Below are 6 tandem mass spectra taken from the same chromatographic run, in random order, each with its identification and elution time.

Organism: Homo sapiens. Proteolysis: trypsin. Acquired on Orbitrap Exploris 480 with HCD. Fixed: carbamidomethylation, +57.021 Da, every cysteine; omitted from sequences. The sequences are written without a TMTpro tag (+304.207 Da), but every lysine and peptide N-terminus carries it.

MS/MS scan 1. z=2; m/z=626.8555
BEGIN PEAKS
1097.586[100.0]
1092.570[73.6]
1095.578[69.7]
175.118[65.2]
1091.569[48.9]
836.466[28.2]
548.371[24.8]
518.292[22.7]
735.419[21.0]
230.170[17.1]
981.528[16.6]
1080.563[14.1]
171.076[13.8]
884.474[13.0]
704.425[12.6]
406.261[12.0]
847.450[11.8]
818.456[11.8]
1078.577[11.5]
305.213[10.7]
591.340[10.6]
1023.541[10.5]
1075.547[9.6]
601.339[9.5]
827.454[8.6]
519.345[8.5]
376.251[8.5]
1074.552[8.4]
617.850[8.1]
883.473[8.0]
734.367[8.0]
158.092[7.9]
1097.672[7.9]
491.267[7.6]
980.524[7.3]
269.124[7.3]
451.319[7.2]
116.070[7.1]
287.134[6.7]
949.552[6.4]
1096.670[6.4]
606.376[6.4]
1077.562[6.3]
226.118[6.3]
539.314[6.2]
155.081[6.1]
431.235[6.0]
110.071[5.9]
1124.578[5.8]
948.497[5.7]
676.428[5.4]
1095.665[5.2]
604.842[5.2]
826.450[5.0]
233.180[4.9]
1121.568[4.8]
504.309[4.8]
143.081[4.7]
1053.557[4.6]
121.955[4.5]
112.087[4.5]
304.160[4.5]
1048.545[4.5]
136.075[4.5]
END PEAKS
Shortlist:
- TISETIER (99%)
Assignments: 175.118: y1 | 836.466: b5 | 518.292: y4 | 735.419: b4 | 406.261: b1 | 847.450: y7 | 818.456: b5-H2O | 305.213: whole tag | 519.345: b2 | 617.850: p-H2O++ | 734.367: y6 | 158.092: y1-NH3 | 287.134: y2-NH3 | 949.552: b6 | 606.376: b3 | 112.087: imm(R-NH3) | 304.160: y2
Recorded at 46.4 min

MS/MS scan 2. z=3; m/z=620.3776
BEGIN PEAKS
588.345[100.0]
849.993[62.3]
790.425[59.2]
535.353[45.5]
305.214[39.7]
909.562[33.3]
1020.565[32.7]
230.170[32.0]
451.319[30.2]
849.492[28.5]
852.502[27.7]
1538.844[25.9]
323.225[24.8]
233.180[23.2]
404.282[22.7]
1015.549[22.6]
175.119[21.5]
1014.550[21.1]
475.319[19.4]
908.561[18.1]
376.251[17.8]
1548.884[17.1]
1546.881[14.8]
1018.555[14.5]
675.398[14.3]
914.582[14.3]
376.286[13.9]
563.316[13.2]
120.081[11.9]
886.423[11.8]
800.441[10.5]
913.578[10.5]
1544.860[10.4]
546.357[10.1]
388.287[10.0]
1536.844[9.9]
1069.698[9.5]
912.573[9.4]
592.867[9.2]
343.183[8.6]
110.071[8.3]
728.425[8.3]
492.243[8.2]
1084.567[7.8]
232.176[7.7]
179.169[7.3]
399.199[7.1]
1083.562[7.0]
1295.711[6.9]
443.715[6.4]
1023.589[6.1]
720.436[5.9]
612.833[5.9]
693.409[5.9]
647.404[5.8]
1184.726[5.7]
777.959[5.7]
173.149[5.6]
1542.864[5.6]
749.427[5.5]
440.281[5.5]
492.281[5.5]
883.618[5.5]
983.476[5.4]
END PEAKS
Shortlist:
- VAAEDWKK (99%)
Assignments: 790.425: b5 | 535.353: y3++ | 305.214: whole tag | 451.319: y1 | 404.282: b1 | 475.319: b2 | 675.398: b4 | 376.286: a1 | 546.357: b3 | 1069.698: y3 | 592.867: y4++ | 728.425: y7++ | 647.404: a4 | 1184.726: y4 | 883.618: y2
Recorded at 58.0 min

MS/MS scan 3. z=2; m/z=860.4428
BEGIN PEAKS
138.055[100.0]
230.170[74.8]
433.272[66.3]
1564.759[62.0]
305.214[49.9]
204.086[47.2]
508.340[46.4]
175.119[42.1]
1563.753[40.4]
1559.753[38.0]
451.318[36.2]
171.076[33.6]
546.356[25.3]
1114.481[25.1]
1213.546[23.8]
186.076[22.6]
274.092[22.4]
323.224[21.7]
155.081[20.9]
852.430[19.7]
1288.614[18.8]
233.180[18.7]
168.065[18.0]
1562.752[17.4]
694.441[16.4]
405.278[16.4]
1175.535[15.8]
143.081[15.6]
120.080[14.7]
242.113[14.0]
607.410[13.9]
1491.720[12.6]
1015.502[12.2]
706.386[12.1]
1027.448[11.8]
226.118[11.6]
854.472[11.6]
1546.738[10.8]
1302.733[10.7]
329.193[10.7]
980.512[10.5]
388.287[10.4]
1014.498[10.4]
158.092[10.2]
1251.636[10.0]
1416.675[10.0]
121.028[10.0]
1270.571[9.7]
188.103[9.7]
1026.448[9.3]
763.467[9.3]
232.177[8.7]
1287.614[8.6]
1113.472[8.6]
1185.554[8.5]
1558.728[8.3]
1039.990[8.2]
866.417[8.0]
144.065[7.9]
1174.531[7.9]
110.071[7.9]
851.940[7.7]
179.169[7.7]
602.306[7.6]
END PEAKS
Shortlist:
- QLCCCSVGK (99%)
Assignments: 433.272: b1 | 305.214: whole tag | 508.340: y2 | 451.318: y1 | 546.356: b2 | 694.441: y4 | 405.278: a1 | 607.410: y3 | 1015.502: y6 M+1 | 706.386: b3 | 1027.448: b5 M+1 | 854.472: y5 | 1014.498: y6 | 1026.448: b5 | 1287.614: y8 | 1113.472: b6 | 866.417: b4 | 1174.531: y7
Recorded at 50.0 min

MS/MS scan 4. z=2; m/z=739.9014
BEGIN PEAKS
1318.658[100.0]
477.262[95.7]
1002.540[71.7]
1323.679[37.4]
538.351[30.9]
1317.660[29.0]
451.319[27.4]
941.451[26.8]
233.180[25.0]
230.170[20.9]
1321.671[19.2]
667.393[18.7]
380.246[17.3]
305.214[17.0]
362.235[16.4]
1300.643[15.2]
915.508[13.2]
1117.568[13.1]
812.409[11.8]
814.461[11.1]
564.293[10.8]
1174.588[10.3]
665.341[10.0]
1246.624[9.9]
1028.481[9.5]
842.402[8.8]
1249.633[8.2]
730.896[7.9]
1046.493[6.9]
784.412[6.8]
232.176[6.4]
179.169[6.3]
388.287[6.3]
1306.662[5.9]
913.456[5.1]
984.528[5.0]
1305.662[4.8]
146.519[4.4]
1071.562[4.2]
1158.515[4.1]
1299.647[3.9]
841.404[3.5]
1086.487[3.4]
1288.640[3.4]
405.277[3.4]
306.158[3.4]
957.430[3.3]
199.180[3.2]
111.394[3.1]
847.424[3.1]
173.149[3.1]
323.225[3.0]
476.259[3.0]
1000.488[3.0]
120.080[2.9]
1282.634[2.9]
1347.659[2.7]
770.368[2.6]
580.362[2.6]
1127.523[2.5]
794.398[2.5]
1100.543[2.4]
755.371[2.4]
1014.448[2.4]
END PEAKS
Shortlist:
- GDSTFESK (99%)
Assignments: 477.262: b2 | 1002.540: y6 | 538.351: y2 | 451.319: y1 | 941.451: b6 | 667.393: y3 | 305.214: whole tag | 362.235: b1 | 915.508: y5 | 1117.568: y7 | 812.409: b5 | 814.461: y4 | 564.293: b3 | 665.341: b4 | 1028.481: b7 | 730.896: p-H2O++ | 784.412: a5 | 913.456: a6 | 984.528: y6-H2O | 1000.488: a7 | 120.080: imm(F) | 794.398: b5-H2O | 1100.543: y7-NH3
Recorded at 47.6 min

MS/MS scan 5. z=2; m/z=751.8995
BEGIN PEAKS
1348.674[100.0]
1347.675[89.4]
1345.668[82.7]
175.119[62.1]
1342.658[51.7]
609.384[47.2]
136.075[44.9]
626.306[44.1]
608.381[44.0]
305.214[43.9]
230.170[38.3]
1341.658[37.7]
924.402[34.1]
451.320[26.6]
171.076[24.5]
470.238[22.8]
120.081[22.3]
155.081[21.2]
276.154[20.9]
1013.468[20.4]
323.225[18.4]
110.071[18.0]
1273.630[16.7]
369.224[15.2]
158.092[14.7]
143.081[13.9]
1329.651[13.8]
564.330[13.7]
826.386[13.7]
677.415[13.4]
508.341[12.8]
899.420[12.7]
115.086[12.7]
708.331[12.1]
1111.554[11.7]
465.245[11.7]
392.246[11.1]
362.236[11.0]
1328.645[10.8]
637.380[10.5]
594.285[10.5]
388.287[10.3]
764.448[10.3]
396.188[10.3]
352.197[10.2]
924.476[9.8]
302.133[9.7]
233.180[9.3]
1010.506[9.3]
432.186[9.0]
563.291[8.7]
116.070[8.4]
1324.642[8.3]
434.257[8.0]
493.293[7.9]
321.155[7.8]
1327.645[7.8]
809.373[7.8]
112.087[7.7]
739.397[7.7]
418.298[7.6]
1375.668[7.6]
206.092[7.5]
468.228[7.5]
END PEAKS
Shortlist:
- STAISCIGAYR (99%)
Assignments: 175.119: y1 | 136.075: imm(Y) | 305.214: whole tag | 470.238: y8++ | 158.092: y1-NH3 | 564.330: b3 | 826.386: y7 | 677.415: b4 | 1111.554: y10 | 392.246: b1 | 764.448: b5 | 924.476: b6 | 1010.506: y9 | 493.293: b2 | 321.155: y2-NH3 | 112.087: imm(R-NH3)
Recorded at 60.0 min

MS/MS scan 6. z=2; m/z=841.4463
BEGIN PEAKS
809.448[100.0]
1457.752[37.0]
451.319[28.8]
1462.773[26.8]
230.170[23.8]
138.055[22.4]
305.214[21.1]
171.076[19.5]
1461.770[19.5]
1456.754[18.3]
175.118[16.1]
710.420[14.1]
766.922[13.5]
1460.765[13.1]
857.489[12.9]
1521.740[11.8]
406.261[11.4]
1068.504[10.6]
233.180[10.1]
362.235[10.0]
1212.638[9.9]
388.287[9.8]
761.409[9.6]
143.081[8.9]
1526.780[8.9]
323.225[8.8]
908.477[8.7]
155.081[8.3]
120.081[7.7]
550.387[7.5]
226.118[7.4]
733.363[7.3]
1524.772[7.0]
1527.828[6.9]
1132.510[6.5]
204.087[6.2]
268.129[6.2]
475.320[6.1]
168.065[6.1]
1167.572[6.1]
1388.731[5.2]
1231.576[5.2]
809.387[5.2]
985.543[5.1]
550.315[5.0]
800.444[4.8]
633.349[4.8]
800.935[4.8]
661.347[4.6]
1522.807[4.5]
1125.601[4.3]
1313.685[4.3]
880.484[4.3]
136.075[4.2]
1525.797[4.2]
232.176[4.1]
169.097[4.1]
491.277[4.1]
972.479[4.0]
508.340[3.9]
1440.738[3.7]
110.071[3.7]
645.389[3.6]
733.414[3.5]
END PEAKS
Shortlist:
- TSGM(ox)QFCVK (99%)
Assignments: 809.448: p-CH4SO++ | 451.319: y1 | 305.214: whole tag | 710.420: y3 | 857.489: y4 | 406.261: b1 | 1068.504: b7-CH4SO | 1212.638: y8-CH4SO | 761.409: b5-CH4SO | 908.477: b6-CH4SO | 120.081: imm(F) | 550.387: y2 | 1132.510: b7 | 1167.572: b8-CH4SO | 1231.576: b8 | 985.543: y5 | 550.315: b3 | 633.349: b4-CH4SO | 1125.601: y7-CH4SO | 972.479: b6
Recorded at 55.4 min